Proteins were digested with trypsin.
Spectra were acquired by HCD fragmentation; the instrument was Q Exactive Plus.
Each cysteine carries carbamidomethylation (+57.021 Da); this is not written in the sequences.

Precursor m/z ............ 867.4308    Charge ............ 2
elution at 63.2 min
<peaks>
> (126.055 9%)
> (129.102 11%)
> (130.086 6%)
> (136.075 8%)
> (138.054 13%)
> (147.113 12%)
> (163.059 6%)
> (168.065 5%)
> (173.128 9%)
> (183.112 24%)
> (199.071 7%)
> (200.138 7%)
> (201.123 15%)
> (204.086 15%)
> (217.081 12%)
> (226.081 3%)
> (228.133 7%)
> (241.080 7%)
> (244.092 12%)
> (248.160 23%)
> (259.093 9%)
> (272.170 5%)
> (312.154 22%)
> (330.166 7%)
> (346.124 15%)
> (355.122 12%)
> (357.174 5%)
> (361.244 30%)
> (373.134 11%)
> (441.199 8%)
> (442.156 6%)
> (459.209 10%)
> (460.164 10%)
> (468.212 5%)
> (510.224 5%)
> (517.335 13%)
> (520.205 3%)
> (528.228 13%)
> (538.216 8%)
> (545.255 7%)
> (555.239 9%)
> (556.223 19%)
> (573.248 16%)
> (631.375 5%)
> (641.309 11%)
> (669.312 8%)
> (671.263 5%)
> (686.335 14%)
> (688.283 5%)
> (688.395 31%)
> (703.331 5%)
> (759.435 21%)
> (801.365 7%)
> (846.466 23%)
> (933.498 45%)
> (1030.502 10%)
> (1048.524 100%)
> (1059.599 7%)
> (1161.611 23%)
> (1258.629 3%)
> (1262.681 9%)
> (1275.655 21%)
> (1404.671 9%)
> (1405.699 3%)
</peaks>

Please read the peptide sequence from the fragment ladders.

Precursor (2+) at m/z 867.4308: neutral mass 1732.847 Da.

y ions: C-terminus first, starting mass water plus a proton (19.018):
y1 147.113: +128.095 = K
y2 248.160: +101.047 = T
y3 361.244: +113.084 = L/I
y 517.335: +156.091 = maybe R, or G + V; order not shown
y 631.375: +114.040 = N
y 688.395: +57.020 = G
y 759.435: +71.040 = A
y 846.466: +87.031 = S
y 933.498: +87.032 = S
y 1048.524: +115.026 = D
y 1161.611: +113.087 = L/I
y 1275.655: +114.044 = N
Taking the last y ion from MH+ leaves 458.20 = an open gap

b series, read from the N-terminus, starting from a proton (1.007):
b2 201.123: +200.116 = maybe L/I + S, or T + V; order not shown
b3 330.166: +129.043 = E
b4 459.209: +129.043 = E
b5 573.248: +114.039 = N
b6 686.335: +113.087 = L/I
b7 801.365: +115.030 = D

Partial sequence: [200.116 Da]EENLDSSAGN[156.091 Da]LTK. Each L may be isoleucine.

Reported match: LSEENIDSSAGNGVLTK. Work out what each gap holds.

LS accounts for the 200.116 gap (calc. 200.116).
GV accounts for the 156.091 gap (calc. 156.090).
Its calculated mass is 1732.848 Da, and the precursor gives 1732.847.

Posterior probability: 99%
Fragment assignments: 129.102 -> y1-H2O; 130.086 -> y1-NH3; 147.113 -> y1; 173.128 -> a2; 183.112 -> b2-H2O; 199.071 -> int SE-H2O; 200.138 -> int NI-CO; 201.123 -> b2; 217.081 -> int SE; 226.081 -> int EN-H2O; 228.133 -> int NI; 241.080 -> int EE-H2O; 244.092 -> int EN; 248.160 -> y2; 259.093 -> int EE; 312.154 -> b3-H2O; 330.166 -> b3; 346.124 -> int SEE; 355.122 -> int EEN-H2O; 357.174 -> int ENI; 361.244 -> y3; 373.134 -> int EEN; 441.199 -> b4-H2O; 459.209 -> b4; 460.164 -> int SEEN; 517.335 -> y5; 545.255 -> a5; 555.239 -> b5-H2O; 556.223 -> b5-NH3; 573.248 -> b5; 631.375 -> y6; 669.312 -> b6-NH3; 686.335 -> b6; 688.395 -> y7; 759.435 -> y8; 801.365 -> b7; 846.466 -> y9; 933.498 -> y10; 1048.524 -> y11; 1161.611 -> y12; 1258.629 -> y13-NH3; 1275.655 -> y13